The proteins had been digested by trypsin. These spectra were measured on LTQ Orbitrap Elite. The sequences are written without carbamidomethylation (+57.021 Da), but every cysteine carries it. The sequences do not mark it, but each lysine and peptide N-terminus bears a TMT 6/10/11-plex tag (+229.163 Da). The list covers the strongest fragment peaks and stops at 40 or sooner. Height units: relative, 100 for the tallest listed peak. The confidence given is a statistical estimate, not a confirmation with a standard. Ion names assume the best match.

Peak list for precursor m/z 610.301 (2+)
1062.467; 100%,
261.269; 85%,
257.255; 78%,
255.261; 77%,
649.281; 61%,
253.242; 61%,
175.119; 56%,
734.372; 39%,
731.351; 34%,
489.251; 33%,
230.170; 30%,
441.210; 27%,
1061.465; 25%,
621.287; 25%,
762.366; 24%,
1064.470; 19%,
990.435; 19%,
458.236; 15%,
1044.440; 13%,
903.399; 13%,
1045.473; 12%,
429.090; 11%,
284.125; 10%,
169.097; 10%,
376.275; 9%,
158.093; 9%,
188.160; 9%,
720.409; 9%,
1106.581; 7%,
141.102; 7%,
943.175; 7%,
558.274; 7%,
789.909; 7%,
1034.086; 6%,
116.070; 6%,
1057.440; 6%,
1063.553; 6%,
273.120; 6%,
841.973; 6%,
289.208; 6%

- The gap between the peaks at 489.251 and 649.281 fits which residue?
  The spacing of 160.030 matches cysteine (C) with carbamidomethylation, whose residue mass is 160.031.

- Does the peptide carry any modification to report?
  None.

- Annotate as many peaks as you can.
  649.281,b4
175.119,y1
734.372,a5
731.351,y6
489.251,b3
230.170,intact tag
441.210,y4-NH3
621.287,a4
762.366,b5
458.236,y4
903.399,y8
1045.473,b8
284.125,PAD internal
158.093,y1-NH3
273.120,y2-NH3
289.208,a1

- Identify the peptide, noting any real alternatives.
  * SGDCIPADR (98%)

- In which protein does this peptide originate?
  Heparan sulfate proteoglycan 2 (Perlecan) (MGAL_10B082162, A0A8B6H9R0), residues 810 to 818.

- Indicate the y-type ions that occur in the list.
  y1, y4, y6 and y8.

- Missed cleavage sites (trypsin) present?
  No missed cleavages.